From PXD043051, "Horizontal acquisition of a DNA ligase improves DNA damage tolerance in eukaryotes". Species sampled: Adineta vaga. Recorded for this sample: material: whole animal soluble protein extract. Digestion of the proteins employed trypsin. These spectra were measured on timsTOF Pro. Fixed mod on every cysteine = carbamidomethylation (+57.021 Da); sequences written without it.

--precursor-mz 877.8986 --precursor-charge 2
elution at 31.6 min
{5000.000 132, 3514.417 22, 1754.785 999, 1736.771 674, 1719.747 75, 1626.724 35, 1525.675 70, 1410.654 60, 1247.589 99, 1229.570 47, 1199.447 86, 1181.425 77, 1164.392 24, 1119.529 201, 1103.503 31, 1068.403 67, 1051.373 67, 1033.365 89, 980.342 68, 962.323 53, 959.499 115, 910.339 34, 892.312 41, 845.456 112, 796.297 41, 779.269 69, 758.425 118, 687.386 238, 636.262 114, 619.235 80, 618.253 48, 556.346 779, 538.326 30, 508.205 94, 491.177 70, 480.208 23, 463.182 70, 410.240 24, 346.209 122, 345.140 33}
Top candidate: QTDYQCNSAMPIAQK [confident, 99%]
Modified residues: only the fixed ones; Theoretical neutral mass: 1753.7764 Da; Error: +3.6 ppm; Explained intensity: 76%; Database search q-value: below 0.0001; Measured neutral mass: 1753.783 Da
What each peak is: 1754.785 (p); 556.346 (y5); 687.386 (y6); 1119.529 (y10); 346.209 (y3); 758.425 (y7); 959.499 (y9); 636.262 (b5); 845.456 (y8); 1247.589 (y11); 508.205 (b4); 1199.447 (b10); 619.235 (b5-NH3); 1181.425 (b10-H2O); 1525.675 (y13); 491.177 (b4-NH3); 779.269 (b6-NH3); 980.342 (b8-NH3); 1051.373 (b9-NH3); 1068.403 (b9); 1410.654 (y12); 618.253 (b5-H2O); 1229.570 (y11-H2O); 796.297 (b6); 1626.724 (y14); 910.339 (b7); 345.140 (b3); 410.240 (internal PIAQ); 480.208 (a4)